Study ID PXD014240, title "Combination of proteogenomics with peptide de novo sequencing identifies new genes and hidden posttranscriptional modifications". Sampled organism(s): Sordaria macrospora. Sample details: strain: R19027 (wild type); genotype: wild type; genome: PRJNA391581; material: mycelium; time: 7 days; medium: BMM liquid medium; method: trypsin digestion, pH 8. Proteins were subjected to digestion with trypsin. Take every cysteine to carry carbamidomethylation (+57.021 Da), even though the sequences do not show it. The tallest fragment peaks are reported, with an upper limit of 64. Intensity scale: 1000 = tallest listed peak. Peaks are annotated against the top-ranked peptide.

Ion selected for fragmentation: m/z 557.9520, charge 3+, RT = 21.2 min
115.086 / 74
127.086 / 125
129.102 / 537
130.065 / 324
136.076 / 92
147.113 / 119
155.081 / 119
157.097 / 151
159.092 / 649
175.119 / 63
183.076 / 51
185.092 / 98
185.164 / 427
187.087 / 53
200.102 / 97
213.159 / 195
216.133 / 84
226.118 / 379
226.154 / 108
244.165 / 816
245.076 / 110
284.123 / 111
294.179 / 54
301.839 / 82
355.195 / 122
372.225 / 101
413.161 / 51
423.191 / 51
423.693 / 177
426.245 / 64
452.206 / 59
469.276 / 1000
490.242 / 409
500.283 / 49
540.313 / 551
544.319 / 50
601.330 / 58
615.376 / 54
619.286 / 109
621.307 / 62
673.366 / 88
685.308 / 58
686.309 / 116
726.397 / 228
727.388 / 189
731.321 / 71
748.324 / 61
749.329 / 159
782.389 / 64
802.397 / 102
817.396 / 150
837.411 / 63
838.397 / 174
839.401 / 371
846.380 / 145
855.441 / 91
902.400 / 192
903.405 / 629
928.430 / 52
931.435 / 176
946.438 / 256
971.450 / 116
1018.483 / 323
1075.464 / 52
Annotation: y1-18 129.10, y1 147.11, W immonium 159.09, b2 216.13, y2-18 226.15, y2 244.17, b4-17 355.20, b4 372.23, y4 469.28, b5 500.28, y5 540.31, b6 601.33, y6 726.40, b8 817.40, y7-18 837.41, y7-17 838.40, y7 855.44, b9-18 928.43, b9 946.44
Candidate sequences: {"SKGVQTTDEWAPQPK": 0.99}
Elemental formula: C73H114N20O25 | Mass error: +4.6 ppm | Bond coverage: 10 of 14 | Observed mass: 1670.834 Da | Specificity: one end was not made by the enzyme | Stretches of unproven order: S1-K2, G3-V4, T7-D8, P12-Q13